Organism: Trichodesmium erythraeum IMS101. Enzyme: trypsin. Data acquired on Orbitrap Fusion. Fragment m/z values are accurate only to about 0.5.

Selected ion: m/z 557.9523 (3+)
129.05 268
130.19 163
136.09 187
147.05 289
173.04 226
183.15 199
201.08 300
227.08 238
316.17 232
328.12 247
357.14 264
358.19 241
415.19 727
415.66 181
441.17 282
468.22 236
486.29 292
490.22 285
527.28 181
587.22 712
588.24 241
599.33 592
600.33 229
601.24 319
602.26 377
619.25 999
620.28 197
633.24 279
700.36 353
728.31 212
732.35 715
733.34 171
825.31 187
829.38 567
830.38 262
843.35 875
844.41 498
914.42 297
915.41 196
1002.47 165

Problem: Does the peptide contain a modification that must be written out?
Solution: No modifications to list.

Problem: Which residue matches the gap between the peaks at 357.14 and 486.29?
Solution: The peaks are 129.15 apart, matching glutamate (E) with residue mass 129.04.

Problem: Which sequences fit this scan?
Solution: KDIELEDPLENTGAK
ID confidence: 99%
Alternatives: nothing close

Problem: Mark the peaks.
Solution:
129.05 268 y1-H2O
130.19 163 none
136.09 187 none
147.05 289 y1
173.04 226 none
183.15 199 none
201.08 300 y2-NH3
227.08 238 b2-NH3
316.17 232 none
328.12 247 none
357.14 264 b3
358.19 241 none
415.19 727 y8 2+
415.66 181 none
441.17 282 none
468.22 236 b4-H2O
486.29 292 b4
490.22 285 y5
527.28 181 b9 2+
587.22 712 none
588.24 241 none
599.33 592 b5
600.33 229 b5 M+1
601.24 319 y6-H2O
602.26 377 y6-NH3
619.25 999 y6
620.28 197 y6 M+1
633.24 279 none
700.36 353 a6
728.31 212 b6
732.35 715 y7
733.34 171 y7 M+1
825.31 187 b7-H2O
829.38 567 y8
830.38 262 y8 M+1
843.35 875 b7
844.41 498 b7 M+1
914.42 297 none
915.41 196 none
1002.47 165 none

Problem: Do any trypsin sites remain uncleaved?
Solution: missed=1; after K1.

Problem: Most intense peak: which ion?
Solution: That peak, m/z 619.25, is y6: the last 6 residues (ENTGAK), charge 1+.